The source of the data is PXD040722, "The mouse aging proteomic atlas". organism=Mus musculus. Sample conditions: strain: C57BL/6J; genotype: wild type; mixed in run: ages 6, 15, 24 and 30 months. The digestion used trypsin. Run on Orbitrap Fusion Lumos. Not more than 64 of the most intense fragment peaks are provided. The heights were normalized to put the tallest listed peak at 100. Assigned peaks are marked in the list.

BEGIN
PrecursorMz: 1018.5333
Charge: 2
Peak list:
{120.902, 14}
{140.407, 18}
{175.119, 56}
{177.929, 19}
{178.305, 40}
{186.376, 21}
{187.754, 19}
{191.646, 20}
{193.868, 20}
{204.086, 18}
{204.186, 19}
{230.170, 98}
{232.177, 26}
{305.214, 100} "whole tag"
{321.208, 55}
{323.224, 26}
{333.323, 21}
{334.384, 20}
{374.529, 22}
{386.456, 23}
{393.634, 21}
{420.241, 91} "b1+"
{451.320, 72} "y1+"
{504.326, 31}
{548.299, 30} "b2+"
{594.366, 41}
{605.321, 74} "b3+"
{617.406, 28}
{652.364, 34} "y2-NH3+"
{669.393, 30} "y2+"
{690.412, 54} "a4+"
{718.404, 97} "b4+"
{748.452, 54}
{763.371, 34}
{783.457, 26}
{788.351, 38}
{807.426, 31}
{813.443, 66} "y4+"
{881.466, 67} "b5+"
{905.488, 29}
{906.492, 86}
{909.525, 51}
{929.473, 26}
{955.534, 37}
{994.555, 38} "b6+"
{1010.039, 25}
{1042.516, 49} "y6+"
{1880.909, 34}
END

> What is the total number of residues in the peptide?
Peptide length = 12 residues.

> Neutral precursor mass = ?
With 1.00728 as the proton mass, (m/z − 1.00728) × 2 = 2035.052 Da.

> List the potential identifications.
[+304.2071]-DQGLYINDGSW[+31.9898]K[+304.2071], high

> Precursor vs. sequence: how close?
The theoretical m/z is 1018.5327, which gives an error of +0.6 ppm.

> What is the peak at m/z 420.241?
m/z 420.241 corresponds to b1+, i.e. the first residue (D), charge 1+.